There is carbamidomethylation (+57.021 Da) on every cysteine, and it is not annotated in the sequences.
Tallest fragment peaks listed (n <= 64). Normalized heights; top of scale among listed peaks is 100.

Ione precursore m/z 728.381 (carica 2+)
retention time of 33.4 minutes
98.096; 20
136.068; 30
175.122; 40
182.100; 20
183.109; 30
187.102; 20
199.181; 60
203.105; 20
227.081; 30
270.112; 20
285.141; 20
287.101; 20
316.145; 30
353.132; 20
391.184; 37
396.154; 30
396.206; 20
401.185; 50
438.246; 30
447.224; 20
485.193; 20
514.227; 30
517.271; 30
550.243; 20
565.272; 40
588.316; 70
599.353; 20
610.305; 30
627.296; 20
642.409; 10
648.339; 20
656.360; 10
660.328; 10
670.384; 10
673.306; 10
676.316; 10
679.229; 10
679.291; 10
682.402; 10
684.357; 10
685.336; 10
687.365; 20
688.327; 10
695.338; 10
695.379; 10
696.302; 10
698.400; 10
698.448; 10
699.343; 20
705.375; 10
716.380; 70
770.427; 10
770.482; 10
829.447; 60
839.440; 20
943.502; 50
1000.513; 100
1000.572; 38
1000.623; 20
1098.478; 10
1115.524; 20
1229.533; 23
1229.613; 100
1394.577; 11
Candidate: LLNDGNLQAVNER [99%]
Modifications: none
Molecular formula: C60H102N20O22
Monoisotopic mass: 1454.7478 Da
Matched intensity: 48%
Cleavages seen: 9 of 12
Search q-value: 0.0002
Fragment annotation:
1000.513  y9
1229.613  y11
588.316  y5
716.380  y6
199.181  a2
829.447  y7
401.185  y3-NH3
943.502  y8
175.122  y1
438.246  b4-H2O
517.271  y4
610.305  b6-NH3
287.101  internal NDG
627.296  b6
699.343  y6-NH3
1115.524  y10
1098.478  y10-NH3

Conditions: Proteolytic enzyme: trypsin.